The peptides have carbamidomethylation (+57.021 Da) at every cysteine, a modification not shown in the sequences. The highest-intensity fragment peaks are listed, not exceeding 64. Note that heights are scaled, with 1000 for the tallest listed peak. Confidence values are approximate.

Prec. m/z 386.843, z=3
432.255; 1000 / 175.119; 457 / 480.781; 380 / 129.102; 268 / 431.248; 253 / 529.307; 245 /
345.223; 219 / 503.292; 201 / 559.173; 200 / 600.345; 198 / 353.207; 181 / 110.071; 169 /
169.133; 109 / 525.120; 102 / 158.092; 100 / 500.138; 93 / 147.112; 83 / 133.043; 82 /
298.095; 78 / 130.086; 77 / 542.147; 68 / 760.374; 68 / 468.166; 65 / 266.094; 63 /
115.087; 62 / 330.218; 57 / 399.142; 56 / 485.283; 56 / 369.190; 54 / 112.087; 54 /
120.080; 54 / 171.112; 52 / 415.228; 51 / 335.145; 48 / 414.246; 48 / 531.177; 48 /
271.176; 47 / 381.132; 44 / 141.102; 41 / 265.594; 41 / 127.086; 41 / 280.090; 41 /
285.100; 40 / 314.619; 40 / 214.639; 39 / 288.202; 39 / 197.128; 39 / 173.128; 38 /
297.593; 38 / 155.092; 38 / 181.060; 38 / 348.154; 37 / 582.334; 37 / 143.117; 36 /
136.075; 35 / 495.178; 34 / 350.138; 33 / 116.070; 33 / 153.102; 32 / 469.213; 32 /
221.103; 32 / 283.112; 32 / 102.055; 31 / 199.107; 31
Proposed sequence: NM(+15.99)HCPASGIR
Match probability: 0.99
Molecular formula: C45H75N17O15S2
Calculated monoisotopic mass: 1157.5070 Da
Share of listed intensity explained: 55%
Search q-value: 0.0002
Taxon: Homo sapiens
Neutral mass: 1157.507 Da
Residues whose order the peaks leave open: N1-H3
Fragment assignments: 175.119 is y1, 288.202 is y2, 345.223 is y3, 432.255 is y4, 503.292 is y5, 600.345 is y6, 760.374 is y7, 399.142 is b3, 559.173 is b4, 280.090 is b4^2, 158.092 is y1-NH3, 271.176 is y2-NH3, 414.246 is y4-H2O, 415.228 is y4-NH3, 485.283 is y5-H2O, 582.334 is y6-H2O, 335.145 is b3-CH4SO, 381.132 is b3-H2O, 495.178 is b4-CH4SO, 542.147 is b4-NH3, 531.177 is a4, 143.117 is int GI-CO, 171.112 is int GI, 285.100 is int M(+15.99)H, 298.095 is int HC, 110.071 is immonium H, 112.087 is immonium R-NH3, 133.043 is immonium C(cam)

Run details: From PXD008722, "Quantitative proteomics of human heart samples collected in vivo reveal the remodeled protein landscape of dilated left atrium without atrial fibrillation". The sample material stems from Homo sapiens. Experimental condition: material: right atrium biopsy; clinical group: mitral valve regurgitation; fraction: 12. Digestion enzyme: trypsin. Fragmentation: HCD; instrument: Q Exactive.